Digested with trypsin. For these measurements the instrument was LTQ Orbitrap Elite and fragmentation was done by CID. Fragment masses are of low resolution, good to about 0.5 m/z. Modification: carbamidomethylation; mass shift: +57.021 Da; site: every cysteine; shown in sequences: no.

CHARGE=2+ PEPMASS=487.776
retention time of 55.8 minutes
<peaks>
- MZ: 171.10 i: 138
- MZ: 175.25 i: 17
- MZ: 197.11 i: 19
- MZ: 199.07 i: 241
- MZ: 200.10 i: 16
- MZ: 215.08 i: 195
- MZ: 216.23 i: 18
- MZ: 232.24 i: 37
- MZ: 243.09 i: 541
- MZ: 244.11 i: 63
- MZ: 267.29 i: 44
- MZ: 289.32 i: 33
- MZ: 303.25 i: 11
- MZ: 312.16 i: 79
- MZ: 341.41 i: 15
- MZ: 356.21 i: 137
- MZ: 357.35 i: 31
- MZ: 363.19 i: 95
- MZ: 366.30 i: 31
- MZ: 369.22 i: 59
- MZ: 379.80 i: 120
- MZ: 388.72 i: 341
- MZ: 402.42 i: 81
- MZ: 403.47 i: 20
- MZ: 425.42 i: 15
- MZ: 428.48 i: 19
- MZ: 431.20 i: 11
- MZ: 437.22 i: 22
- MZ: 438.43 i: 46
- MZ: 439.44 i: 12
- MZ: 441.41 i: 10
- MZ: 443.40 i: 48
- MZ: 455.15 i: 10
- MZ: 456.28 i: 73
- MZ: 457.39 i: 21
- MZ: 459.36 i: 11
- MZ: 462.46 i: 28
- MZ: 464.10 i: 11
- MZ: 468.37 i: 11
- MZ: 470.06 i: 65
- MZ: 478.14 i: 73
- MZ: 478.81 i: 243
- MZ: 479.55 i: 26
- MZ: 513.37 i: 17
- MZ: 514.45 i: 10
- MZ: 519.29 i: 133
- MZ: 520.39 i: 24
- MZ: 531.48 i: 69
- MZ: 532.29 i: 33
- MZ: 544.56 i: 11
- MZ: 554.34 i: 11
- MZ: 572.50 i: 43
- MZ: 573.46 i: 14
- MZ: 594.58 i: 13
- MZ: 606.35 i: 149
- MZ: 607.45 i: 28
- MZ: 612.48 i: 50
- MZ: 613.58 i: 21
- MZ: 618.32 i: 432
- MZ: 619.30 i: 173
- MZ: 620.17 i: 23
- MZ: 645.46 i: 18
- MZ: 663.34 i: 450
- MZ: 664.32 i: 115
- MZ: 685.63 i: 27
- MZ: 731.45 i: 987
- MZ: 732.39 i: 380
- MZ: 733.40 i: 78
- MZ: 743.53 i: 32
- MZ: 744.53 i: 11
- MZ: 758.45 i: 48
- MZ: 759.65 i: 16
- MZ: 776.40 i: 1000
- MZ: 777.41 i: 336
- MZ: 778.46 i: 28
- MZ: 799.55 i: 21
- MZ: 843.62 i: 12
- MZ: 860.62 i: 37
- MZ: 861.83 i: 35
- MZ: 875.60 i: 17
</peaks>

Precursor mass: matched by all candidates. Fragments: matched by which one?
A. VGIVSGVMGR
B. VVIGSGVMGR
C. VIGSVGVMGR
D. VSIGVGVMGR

Pick B, VVIGSGVMGR.

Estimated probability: 99%
Labelled peaks: a2 at 171.10; b2 at 199.07; y2-NH3 at 215.08; y2 at 232.24; b3 at 312.16; y3 at 363.19; b4 at 369.22; y8-H2O++ at 379.80; y8++ at 388.72; b5 at 456.28; b5 isotope at 457.39; parent-H2O++ at 478.81; y5 at 519.29; y5 isotope at 520.39; y6 at 606.35; y6 isotope at 607.45; b7 at 612.48; b7 isotope at 613.58; y7 at 663.34; y7 isotope at 664.32; b8 at 743.53; b8 isotope at 744.53; y8-H2O at 758.45; y8 at 776.40; y8 isotope at 777.41